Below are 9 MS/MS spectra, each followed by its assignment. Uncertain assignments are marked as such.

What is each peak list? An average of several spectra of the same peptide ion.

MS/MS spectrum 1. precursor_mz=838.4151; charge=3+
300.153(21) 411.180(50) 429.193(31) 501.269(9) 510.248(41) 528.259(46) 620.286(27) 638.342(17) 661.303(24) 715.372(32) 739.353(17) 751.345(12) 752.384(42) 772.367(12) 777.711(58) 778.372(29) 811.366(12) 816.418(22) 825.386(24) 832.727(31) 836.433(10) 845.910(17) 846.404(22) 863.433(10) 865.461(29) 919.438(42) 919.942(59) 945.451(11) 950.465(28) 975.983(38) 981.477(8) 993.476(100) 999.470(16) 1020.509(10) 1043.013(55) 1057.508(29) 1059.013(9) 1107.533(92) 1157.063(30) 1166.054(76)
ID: EAVEVSNNRPFEEFLNSAVFSK
Estimated probability: 0.90
Calculated mass: 2512.2234 Da | Share of listed intensity explained: 49% | Bond coverage: 9 of 21
Assignments: b(3) = 300.153, b(4)-H2O = 411.180, b(4) = 429.193, b(5)-H2O = 510.248, b(5) = 528.259, y(6) = 638.342, b(13) 2+ = 751.345, y(7) = 752.384, precursor-NH3 3+ = 832.727, y(8) = 865.461, y(17) 2+ = 993.476, b(9) = 999.470, y(18) 2+ = 1043.013, y(19) 2+ = 1107.533, y(20) 2+ = 1157.063

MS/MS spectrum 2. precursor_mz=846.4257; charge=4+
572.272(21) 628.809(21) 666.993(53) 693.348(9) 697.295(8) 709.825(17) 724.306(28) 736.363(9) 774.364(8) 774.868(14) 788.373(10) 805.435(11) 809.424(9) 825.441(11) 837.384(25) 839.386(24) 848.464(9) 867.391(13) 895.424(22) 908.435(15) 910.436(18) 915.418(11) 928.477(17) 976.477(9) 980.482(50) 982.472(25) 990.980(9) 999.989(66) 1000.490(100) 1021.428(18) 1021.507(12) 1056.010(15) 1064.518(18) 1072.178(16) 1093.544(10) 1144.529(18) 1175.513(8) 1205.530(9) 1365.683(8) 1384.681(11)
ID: GIAEVEHMIYLQPLLEQIMATSQHTWSEK
Estimated probability: 0.90
Calculated mass: 3381.6737 Da | Share of listed intensity explained: 54% | Bond coverage: 8 of 28
Assignments: b(10) 2+ = 572.272, b(11) 2+ = 628.809, y(17) 3+ = 666.993, y(12) 2+ = 709.825, b(7) = 736.363, a(8) = 839.386, b(8) = 867.391, b(16)-NH3 2+ = 910.436, y(7) = 915.418, b(9) = 980.482, y(17)-H2O 2+ = 990.980, y(17) 2+ = 999.989, y(17) 2+ iso1 = 1000.490, b(12) = 1384.681

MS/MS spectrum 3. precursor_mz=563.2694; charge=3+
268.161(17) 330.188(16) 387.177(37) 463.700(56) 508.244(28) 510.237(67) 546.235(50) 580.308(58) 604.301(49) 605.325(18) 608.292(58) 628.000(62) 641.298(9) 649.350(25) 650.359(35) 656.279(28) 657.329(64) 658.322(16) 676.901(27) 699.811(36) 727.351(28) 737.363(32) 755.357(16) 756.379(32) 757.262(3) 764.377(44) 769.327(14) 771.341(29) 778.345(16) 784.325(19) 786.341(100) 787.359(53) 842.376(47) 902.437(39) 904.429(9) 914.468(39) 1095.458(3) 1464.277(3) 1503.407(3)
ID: EHVLEFFEFMGFR
Estimated probability: 0.90
Calculated mass: 1686.7864 Da | Share of listed intensity explained: 27% | Bond coverage: 4 of 12
Assignments: y(4) = 510.237, b(5) = 608.292, b(6)-H2O = 737.363, b(6) = 755.357, y(6)-NH3 = 769.327, y(12)-NH3 2+ = 771.341, y(6) = 786.341, b(7) = 902.437

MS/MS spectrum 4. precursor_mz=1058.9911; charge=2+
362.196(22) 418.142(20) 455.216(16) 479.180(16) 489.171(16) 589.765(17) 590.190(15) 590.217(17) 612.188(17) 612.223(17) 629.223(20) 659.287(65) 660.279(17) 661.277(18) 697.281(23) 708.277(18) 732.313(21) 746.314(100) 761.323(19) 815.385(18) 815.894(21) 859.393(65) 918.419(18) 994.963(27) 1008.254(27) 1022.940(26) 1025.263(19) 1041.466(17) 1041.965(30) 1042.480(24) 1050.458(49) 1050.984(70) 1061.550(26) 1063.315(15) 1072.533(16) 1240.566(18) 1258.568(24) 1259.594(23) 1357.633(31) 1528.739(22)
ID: EC(cam)QATGIVGENVISHC(cam)QSK
Estimated probability: 0.99
Calculated mass: 2115.9677 Da | Share of listed intensity explained: 45% | Bond coverage: 10 of 18
Assignments: y(3) = 362.196, b(3) = 418.142, b(4) = 489.171, b(5) = 590.217, b(6)-H2O = 629.223, y(5) = 659.287, y(5) iso1 = 660.279, y(6) = 746.314, b(8) = 859.393, precursor-NH3 2+ = 1050.458, y(9) = 1072.533, b(12)-H2O = 1240.566, b(12) = 1258.568, y(12) = 1357.633

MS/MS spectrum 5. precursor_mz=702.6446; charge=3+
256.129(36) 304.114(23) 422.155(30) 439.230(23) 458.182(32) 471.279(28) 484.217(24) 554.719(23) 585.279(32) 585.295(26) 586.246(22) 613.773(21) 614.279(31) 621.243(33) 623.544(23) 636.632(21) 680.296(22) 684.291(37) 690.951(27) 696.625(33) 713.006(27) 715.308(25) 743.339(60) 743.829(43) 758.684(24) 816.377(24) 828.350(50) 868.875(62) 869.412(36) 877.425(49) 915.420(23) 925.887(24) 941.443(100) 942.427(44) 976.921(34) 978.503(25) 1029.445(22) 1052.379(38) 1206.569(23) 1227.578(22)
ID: GPTDSYQMN(deam)GIINETHN(deam)GR
Estimated probability: 0.95
Calculated mass: 2104.9120 Da | Share of listed intensity explained: 45% | Bond coverage: 9 of 18
Assignments: b(3) = 256.129, int. TDS = 304.114, b(5) = 458.182, y(4) = 484.217, y(5) = 585.279, y(11) 2+ = 613.773, y(11) 2+ iso1 = 614.279, b(6) = 621.243, precursor-H2O 3+ = 696.625, y(13) 2+ = 743.339, y(13) 2+ iso1 = 743.829, y(7) = 828.350, y(16) 2+ = 925.887, y(8) = 941.443, b(10) = 1052.379

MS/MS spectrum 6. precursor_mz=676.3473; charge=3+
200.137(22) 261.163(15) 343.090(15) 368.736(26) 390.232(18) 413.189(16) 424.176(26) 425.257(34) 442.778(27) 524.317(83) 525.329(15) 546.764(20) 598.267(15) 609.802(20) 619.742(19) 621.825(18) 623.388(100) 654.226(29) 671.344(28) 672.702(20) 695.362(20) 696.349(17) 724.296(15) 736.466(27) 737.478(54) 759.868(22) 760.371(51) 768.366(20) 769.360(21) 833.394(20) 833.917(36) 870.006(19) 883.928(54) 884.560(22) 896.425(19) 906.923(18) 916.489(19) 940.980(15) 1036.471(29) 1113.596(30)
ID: FLTFEFEDDFLVVLHR
Estimated probability: 0.99
Calculated mass: 2026.0200 Da | Share of listed intensity explained: 46% | Bond coverage: 10 of 15
Assignments: b(2) = 261.163, y(6) 2+ = 368.736, int. FEF = 424.176, y(3) = 425.257, y(4) = 524.317, y(4) iso1 = 525.329, y(10) 2+ = 621.825, y(5) = 623.388, y(11) 2+ = 695.362, y(6) = 736.466, y(12) 2+ = 759.868, y(13) 2+ = 833.394, y(14) 2+ = 883.928, b(7)-H2O = 896.425, y(9) = 1113.596

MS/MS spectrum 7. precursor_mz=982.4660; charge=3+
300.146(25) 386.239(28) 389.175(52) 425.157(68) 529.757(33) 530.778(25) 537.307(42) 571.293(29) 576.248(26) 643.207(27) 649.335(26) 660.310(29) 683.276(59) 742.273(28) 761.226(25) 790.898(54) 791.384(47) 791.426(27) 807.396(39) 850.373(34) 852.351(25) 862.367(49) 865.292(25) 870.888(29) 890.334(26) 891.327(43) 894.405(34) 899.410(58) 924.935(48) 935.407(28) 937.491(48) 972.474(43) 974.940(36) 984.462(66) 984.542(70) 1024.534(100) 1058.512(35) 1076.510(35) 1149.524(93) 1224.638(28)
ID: FTSAQISDAEVGC(cam)PEESLSFTSNSILR
Estimated probability: 0.60
Assignments: int. AEV = 300.146, b(4)-H2O = 389.175, b(8) = 850.373, y(8) = 937.491, y(9) = 1024.534, b(11) = 1149.524, y(11) = 1224.638

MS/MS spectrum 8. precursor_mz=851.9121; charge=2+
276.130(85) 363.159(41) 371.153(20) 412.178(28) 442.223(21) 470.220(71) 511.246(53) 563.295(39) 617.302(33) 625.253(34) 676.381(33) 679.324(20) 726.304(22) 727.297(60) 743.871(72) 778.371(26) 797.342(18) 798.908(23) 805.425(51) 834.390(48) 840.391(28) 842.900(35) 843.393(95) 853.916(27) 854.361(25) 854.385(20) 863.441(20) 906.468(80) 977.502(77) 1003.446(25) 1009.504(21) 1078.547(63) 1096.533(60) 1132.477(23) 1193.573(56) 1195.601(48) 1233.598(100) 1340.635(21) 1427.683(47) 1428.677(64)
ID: FQSFDTATELESSIK
Estimated probability: 0.99
Calculated mass: 1701.8097 Da | Share of listed intensity explained: 51% | Bond coverage: 10 of 14
Assignments: b(2) = 276.130, b(3) = 363.159, y(5) = 563.295, b(5) = 625.253, y(6) = 676.381, b(6) = 726.304, y(14) 2+ = 778.371, b(7) = 797.342, y(7) = 805.425, precursor-H2O 2+ = 842.900, precursor-NH3 2+ = 843.393, y(8) = 906.468, y(9) = 977.502, y(10) = 1078.547, y(11) = 1193.573, y(12) = 1340.635, y(13) = 1427.683, y(13) iso1 = 1428.677

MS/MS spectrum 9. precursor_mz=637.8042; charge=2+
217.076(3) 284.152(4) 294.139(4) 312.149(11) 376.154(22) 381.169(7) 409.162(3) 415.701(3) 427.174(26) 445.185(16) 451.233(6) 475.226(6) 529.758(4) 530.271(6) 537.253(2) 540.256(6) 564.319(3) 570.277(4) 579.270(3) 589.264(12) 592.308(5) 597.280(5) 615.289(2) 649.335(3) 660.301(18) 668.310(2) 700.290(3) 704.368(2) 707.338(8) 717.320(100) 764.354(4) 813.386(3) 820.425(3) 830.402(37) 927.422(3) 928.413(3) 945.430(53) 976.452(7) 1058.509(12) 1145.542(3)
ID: ESIDLGANVHGY
Estimated probability: 0.99
Calculated mass: 1273.5939 Da | Share of listed intensity explained: 82% | Bond coverage: 9 of 11 | Protein's organism: Zea mays
Assignments: b(2) = 217.076, b(3)-H2O = 312.149, y(3) = 376.154, y(8) 2+ = 415.701, b(4)-H2O = 427.174, b(4) = 445.185, y(4) = 475.226, y(10) 2+ = 529.758, b(5)-H2O = 540.256, y(5) = 589.264, b(6)-H2O = 597.280, b(6) = 615.289, y(6) = 660.301, b(7)-H2O = 668.310, y(7)-NH3 = 700.290, y(7) = 717.320, y(8) = 830.402, y(9)-H2O = 927.422, y(9)-H2O iso1 = 928.413, y(9) = 945.430, y(10) = 1058.509, y(11) = 1145.542

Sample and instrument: The material is from Zea mays. Precursors were fragmented using CID.